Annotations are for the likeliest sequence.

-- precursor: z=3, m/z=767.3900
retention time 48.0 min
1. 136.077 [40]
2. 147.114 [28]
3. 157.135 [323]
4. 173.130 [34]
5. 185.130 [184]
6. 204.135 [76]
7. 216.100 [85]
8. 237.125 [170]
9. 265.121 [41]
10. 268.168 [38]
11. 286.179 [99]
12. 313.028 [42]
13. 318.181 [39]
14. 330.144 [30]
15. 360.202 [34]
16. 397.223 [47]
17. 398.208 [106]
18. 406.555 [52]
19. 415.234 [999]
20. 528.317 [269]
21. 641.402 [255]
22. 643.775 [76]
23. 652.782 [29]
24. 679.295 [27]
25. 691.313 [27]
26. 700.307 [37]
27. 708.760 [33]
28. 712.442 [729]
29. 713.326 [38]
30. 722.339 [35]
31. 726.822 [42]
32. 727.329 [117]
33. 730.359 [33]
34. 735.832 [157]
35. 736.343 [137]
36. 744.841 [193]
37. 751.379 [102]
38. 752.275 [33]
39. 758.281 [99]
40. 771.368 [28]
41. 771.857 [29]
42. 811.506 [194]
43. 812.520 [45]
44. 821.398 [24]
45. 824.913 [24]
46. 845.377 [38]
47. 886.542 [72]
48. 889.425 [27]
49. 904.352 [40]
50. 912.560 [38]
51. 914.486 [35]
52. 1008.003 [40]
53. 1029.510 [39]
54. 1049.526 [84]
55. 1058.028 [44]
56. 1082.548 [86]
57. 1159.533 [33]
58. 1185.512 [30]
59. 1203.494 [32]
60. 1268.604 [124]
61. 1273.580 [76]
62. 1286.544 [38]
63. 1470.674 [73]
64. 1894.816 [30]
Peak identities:
147.11: y1 +K
204.14: y2 +G
318.18: y3 +N
415.23: y4 +P
528.32: y5 +L
641.40: y6 +L
712.44: y7 +A
811.51: y8 +V
912.56: y9 +T
1058.03: y19 2+
185.13: b2 +AL
286.18: b3 +T
914.49: b8
1029.51: b9 +D
1273.58: b11 +ED
744.84: b13 2+ +NT
397.22: y4-H2O
398.21: y4-NH3
1049.53: y19-NH3 2+
268.17: b3-H2O
1470.67: b13-H2O
735.83: b13-H2O 2+
157.14: a2
216.10: internal NT
237.13: internal TY-CO
265.12: internal TY
136.08: imm(Y)
Potential peptides: {"ALTYNTHIDEDNTVALLPNGK at M+1": 0.60, "ALTYNTHIDEDN(deam)TVALLPNGK": 0.30}
Deamidation and a 13C precursor both add about 1 Da.
From protein: Ribonuclease P protein subunit p40 (RPP40, O75818) | Taxon: Homo sapiens

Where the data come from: Biological source: Homo sapiens. Fragmented by HCD.